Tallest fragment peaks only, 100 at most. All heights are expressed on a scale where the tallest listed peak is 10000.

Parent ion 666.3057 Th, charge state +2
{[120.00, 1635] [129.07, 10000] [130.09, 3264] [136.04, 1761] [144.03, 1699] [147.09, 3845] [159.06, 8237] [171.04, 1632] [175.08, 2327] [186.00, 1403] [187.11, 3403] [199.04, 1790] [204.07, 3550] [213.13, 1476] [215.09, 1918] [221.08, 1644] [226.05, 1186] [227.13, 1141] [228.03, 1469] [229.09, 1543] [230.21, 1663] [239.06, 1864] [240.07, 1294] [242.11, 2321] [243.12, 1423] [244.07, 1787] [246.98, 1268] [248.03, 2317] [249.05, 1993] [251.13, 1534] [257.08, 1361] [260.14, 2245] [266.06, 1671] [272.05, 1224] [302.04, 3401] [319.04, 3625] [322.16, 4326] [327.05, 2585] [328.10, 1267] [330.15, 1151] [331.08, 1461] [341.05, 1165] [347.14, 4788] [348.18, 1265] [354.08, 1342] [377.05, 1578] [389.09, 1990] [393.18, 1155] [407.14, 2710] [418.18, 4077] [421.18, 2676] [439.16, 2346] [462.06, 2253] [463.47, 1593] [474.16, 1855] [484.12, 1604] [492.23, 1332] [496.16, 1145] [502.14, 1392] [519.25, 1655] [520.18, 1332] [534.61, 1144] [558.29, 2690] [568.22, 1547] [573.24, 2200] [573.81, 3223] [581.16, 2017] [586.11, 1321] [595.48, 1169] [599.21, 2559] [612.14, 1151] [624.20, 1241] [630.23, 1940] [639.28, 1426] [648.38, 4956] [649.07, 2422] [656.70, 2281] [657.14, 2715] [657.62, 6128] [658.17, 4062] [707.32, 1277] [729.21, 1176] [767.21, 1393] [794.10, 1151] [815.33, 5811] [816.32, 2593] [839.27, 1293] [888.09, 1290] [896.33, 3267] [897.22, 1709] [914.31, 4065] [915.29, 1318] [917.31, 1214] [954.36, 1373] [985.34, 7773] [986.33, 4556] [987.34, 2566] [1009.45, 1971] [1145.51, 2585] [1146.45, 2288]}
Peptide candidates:
- WC(cam)AVSEHE(me)ATK, probability 85%
- something unlisted, probability 15%
Modifications: carbamidomethylation on C2 and methylation on E8 | Monoisotopic mass: 1330.5976 Da | Intensity explained: 33% | Backbone bonds with an ion: 8 of 10 | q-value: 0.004 | From protein: Serotransferrin (TF, P02787) | Organism: Homo sapiens | Measured neutral mass: 1330.597 Da
Interpreted peaks: y1 (147.09), y2 (248.03), y4 (462.06), y5 (599.21), y7 (815.33), y8 (914.31), y9 (985.34), y10 (1145.51), b2 (347.14), b3 (418.18), y1-H2O (129.07), b5-H2O (586.11), a2 or y3 (319.04), precursor-H2O++ (657.62), precursor-NH3++ (658.17), y7 isotope (816.32), y8 isotope (915.29), y9 isotope (986.33), y10 isotope (1146.45)

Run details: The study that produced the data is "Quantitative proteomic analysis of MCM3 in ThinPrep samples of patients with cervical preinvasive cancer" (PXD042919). The analysed material came from Homo sapiens. The sample: material: cervical cytology cells (ThinPrep liquid-based sample); method: Orbitrap Fusion Lumos, DDA. Proteolytic enzyme: trypsin. Fragments were measured at unit resolution, so match them within 0.5 m/z.